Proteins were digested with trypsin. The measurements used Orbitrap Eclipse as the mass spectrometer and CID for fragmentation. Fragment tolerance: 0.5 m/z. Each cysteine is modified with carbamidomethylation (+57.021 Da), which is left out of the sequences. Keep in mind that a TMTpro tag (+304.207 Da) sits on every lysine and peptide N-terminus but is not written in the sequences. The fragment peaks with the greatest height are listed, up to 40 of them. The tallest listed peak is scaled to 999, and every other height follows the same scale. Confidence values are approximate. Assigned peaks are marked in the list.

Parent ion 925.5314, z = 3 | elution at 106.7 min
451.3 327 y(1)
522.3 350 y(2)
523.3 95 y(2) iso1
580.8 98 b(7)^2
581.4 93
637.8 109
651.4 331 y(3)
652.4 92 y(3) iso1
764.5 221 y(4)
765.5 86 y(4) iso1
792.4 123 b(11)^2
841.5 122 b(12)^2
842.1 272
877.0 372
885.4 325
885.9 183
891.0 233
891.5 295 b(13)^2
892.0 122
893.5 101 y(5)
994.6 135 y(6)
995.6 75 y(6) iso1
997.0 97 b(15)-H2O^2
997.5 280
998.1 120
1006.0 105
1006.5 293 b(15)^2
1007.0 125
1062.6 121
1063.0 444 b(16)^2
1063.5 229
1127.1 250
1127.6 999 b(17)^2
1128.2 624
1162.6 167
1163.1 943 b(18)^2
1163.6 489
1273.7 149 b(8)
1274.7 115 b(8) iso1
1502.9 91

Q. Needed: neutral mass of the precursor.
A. Subtract 1.00728 from the m/z and multiply the result by 3: 2773.572 Da.

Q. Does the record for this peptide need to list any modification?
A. No, there is none to report.

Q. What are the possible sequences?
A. FDEHEVVLPIVVVTELEAK (firm, 99%)